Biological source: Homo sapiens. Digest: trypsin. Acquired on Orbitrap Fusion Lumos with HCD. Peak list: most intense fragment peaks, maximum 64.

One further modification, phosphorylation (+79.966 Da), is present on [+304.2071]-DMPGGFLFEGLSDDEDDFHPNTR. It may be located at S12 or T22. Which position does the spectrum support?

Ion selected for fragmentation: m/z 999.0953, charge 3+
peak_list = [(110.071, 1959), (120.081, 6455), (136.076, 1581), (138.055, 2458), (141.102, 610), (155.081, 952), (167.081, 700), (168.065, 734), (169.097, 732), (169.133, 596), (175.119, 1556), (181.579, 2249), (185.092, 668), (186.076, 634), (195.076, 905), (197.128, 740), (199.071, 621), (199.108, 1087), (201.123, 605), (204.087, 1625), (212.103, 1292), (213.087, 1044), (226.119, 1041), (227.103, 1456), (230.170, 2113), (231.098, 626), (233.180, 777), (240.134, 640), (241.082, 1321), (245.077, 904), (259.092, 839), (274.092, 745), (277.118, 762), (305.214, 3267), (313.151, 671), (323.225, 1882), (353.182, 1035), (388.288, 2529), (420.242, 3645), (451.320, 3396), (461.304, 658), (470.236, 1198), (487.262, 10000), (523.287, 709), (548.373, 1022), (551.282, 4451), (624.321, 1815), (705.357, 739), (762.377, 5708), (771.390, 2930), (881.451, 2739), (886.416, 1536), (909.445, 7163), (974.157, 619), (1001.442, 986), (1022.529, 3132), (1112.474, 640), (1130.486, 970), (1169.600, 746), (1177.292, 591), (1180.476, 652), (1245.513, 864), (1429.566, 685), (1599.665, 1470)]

The site of modification is S12; the peptide is [+304.2071]-DMPGGFLFEGLS[+79.9663]DDEDDFHPNTR. Placement on S12 fits y4 at 487.262, y5 at 624.321 and y6 at 771.390; placement on T22 does not.

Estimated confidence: firm, 99%
Labelled peaks:
110.071,imm. H
120.081,imm. F
155.081,PG internal
175.119,y1
212.103,PN internal
245.077,DE internal
277.118,FE internal
305.214,intact tag
313.151,PNT internal
420.242,b1
470.236,y4-NH3
487.262,y4
523.287,a2
551.282,b2
624.321,y5
705.357,b4
762.377,b5
771.390,y6
881.451,a6
886.416,y7
909.445,b6
1001.442,y8
1022.529,b7
1112.474,y9-H2O
1130.486,y9
1169.600,b8
1245.513,y10
1429.566,y12-H3PO4
1599.665,y14-H3PO4